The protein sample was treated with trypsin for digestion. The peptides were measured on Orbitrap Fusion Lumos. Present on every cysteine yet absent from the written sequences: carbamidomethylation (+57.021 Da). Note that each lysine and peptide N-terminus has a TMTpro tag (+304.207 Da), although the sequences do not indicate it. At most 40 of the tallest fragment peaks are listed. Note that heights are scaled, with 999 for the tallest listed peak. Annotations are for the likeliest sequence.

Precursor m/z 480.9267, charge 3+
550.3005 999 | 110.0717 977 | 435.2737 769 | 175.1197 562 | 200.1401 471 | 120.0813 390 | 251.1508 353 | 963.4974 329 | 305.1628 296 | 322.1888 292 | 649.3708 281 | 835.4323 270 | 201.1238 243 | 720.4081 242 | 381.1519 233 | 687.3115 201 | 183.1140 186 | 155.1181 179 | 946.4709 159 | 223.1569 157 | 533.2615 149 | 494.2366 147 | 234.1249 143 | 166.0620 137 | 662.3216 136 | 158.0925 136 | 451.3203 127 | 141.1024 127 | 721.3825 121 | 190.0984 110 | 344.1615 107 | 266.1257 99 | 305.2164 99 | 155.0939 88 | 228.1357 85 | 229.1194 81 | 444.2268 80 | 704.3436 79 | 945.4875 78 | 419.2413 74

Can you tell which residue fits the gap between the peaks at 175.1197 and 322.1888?
It works out to 147.0691, which fits phenylalanine (F) (residue mass 147.0684).

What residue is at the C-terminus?
Arginine (R).

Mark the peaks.
| m/z | ion |
|---|---|
| 175.1197 | y1 |
| 322.1888 | y2 |
| 435.2737 | y3 |
| 720.4081 | y6 |
| 533.2615 | y9 2+ |
| 158.0925 | y1-NH3 |
| 305.1628 | y2-NH3 |
| 120.0813 | immonium F |
| 305.2164 | tag ion |

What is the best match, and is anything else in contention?
ASEELDGLFR
Estimated probability: 0.90
Lower-ranked matches: ASEELGDLFR (0.05)

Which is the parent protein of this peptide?
Myocyte-specific enhancer factor 2D (Mef2d, Q63943), residues 120 to 129.

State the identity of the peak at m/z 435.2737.
At m/z 435.2737 the ion is y3, which denotes the last 3 residues (LFR), charge 1+.

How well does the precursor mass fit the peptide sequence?
The calculated m/z is 480.9266, so the error is +0.1 ppm.

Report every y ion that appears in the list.
y1, y2, y3, y6 and y9.